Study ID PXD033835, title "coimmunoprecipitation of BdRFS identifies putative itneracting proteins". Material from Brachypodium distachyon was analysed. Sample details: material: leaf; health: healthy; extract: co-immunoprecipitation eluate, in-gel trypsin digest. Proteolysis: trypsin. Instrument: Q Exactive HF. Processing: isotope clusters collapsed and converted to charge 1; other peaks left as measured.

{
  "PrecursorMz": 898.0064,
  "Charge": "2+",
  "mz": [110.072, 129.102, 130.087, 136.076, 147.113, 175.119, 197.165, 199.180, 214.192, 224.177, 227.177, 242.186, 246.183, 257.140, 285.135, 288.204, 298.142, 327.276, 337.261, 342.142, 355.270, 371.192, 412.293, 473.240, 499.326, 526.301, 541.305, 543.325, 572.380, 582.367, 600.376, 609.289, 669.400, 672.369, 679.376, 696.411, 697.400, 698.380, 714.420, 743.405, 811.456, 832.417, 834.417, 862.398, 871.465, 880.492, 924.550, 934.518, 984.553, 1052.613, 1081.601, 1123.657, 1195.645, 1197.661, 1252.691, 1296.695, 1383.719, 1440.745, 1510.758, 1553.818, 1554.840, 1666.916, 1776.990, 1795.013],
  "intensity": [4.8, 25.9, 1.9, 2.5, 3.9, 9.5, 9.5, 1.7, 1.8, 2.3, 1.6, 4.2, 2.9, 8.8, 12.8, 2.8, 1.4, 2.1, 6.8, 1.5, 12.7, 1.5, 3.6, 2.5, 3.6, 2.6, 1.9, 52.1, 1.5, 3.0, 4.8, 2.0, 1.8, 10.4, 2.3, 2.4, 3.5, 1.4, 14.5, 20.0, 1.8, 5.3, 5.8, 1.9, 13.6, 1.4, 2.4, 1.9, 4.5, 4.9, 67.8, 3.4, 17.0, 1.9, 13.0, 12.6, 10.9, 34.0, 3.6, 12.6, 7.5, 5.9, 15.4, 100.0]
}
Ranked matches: unknown